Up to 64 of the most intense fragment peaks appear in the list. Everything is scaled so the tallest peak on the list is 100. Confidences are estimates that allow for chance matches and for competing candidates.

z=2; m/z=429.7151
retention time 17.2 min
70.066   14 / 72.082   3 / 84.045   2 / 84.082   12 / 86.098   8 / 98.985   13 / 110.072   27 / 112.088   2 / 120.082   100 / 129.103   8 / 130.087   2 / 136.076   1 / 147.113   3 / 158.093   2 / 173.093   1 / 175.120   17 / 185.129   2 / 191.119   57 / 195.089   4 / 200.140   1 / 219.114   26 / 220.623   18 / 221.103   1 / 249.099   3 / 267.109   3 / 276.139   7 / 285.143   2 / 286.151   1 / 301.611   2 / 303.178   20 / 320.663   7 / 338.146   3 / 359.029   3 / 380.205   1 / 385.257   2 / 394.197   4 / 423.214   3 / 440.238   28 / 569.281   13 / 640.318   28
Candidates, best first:
#1 AFAEHGAR	0.99
Modified residues: none
Theoretical neutral mass: 857.4144 Da
Share of listed intensity explained: 83%
Backbone bonds with an ion: 6 of 7
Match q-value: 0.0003
Observed mass: 857.416 Da
Residues the ladder does not order: G6-A7
Interpreted peaks:
70.066   14 <n/a> / 72.082   3 <n/a> / 84.045   2 <imm E-H2O> / 84.082   12 <n/a> / 86.098   8 <n/a> / 98.985   13 <n/a> / 110.072   27 <imm H> / 112.088   2 <imm R-NH3> / 120.082   100 <imm F> / 129.103   8 <n/a> / 130.087   2 <n/a> / 136.076   1 <n/a> / 147.113   3 <n/a> / 158.093   2 <y1-NH3+> / 173.093   1 <n/a> / 175.120   17 <y1+> / 185.129   2 <n/a> / 191.119   57 <a2+> / 195.089   4 <internal-HG> / 200.140   1 <n/a> / 219.114   26 <b2+> / 220.623   18 <y4++> / 221.103   1 <n/a> / 249.099   3 <internal-EH-H2O> / 267.109   3 <internal-EH> / 276.139   7 <y5-H2O++> / 285.143   2 <y5++> / 286.151   1 <y3-NH3+> / 301.611   2 <n/a> / 303.178   20 <y3+> / 320.663   7 <y6++> / 338.146   3 <internal-AEH> / 359.029   3 <n/a> / 380.205   1 <n/a> / 385.257   2 <n/a> / 394.197   4 <y7++> / 423.214   3 <y4-NH3+> / 440.238   28 <y4+> / 569.281   13 <y5+> / 640.318   28 <y6+>

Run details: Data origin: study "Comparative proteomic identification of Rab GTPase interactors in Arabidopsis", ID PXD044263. Sampled organism(s): Arabidopsis thaliana. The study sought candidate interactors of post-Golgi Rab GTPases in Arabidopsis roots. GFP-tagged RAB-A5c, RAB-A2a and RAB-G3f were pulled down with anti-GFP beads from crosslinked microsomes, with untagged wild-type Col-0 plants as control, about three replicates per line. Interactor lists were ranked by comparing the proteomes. Sample details: strain: Col-0; material: roots; treatment: naphthyl acetic acid; dose: 5 µM; time: 3 days after treatment (17 days growth); medium: 0.3x Murashige and Skoog, 1% sucrose, liquid; extract: anti-GFP co-immunoprecipitation of crosslinked microsomes. Protease used: trypsin. Acquisition was done on Q Exactive.